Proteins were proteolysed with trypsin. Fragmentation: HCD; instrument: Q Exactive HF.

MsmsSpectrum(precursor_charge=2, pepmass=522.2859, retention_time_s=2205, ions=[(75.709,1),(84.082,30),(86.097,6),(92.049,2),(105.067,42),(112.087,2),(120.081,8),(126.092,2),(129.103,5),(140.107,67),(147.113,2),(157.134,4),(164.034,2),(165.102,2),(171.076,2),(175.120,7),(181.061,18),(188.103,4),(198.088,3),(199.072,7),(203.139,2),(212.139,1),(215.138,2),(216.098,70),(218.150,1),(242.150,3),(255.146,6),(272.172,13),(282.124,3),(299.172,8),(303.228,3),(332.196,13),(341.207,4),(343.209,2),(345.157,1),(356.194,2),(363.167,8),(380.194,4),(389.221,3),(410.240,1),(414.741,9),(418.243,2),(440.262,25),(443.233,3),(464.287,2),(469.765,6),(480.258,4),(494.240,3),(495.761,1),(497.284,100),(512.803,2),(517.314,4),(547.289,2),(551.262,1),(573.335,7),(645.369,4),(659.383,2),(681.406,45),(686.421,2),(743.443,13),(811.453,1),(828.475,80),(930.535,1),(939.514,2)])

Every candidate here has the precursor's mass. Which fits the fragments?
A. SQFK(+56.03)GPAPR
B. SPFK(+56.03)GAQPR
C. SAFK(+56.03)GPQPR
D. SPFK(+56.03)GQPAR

Best fit: A

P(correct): 0.90
Explained peaks:
m/z 497.284: y5
m/z 828.475: y7
m/z 216.098: b2
m/z 681.406: y6
m/z 440.262: y4
m/z 272.172: y2
m/z 332.196: int(FK(+56.03))
m/z 414.741: y7^2+
m/z 120.081: imm F
m/z 363.167: b3
m/z 175.120: y1
m/z 199.072: b2-NH3
m/z 255.146: y2-NH3
m/z 341.207: y6^2+
m/z 188.103: a2
m/z 480.258: y5-NH3
m/z 198.088: b2-H2O
m/z 242.150: int(K(+56.03)G)
m/z 389.221: int(FK(+56.03)G)
m/z 343.209: y3
m/z 939.514: y8-NH3
m/z 547.289: b4
m/z 112.087: imm R-NH3
m/z 345.157: b3-H2O
m/z 811.453: y7-NH3
m/z 410.240: int(K(+56.03)GPA)